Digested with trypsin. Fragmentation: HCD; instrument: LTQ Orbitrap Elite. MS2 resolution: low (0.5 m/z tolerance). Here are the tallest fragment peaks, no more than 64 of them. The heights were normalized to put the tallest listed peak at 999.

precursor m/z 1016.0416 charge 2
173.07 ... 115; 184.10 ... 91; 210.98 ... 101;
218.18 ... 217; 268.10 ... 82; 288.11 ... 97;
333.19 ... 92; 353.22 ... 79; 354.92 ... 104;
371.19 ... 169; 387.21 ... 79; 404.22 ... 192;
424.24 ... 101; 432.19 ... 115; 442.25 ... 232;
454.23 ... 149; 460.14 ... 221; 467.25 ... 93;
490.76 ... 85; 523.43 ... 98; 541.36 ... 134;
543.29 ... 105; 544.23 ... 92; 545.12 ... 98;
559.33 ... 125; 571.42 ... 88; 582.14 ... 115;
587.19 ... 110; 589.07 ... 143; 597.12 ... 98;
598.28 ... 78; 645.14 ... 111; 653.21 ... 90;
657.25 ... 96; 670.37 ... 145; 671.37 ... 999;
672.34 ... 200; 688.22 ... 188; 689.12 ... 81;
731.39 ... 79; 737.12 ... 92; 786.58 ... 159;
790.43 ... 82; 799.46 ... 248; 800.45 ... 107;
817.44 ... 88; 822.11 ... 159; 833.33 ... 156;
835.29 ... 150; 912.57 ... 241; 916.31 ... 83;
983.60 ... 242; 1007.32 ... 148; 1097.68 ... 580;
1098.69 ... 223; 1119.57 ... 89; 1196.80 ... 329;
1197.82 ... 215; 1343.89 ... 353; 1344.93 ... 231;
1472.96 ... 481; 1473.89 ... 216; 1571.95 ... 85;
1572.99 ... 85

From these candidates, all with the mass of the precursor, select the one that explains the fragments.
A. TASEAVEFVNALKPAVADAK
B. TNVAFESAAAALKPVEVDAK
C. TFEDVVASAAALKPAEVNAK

A
Matched fragment ions of the b and y series: 21 for A, 4 for B and 3 for C.

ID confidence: secure, 99%
Explained peaks: 173.07 = b2 | 218.18 = y2 | 333.19 = y3 | 371.19 = b4-H2O | 387.21 = y4-NH3 | 404.22 = y4 | 432.19 = a5 | 442.25 = b5-H2O | 460.14 = b5 | 541.36 = b6-H2O | 559.33 = b6 | 670.37 = b7-H2O | 671.37 = y7 | 672.34 = y7 13C | 688.22 = b7 | 689.12 = b7 13C | 737.12 = y14^2 | 786.58 = y15^2 | 799.46 = y8 | 800.45 = y8 13C | 817.44 = b8-H2O | 822.11 = y16^2 | 835.29 = b8 | 912.57 = y9 | 983.60 = y10 | 1007.32 = p-H2O^2 | 1097.68 = y11 | 1098.69 = y11 13C | 1119.57 = b11 | 1196.80 = y12 | 1197.82 = y12 13C | 1343.89 = y13 | 1344.93 = y13 13C | 1472.96 = y14 | 1473.89 = y14 13C | 1571.95 = y15 | 1572.99 = y15 13C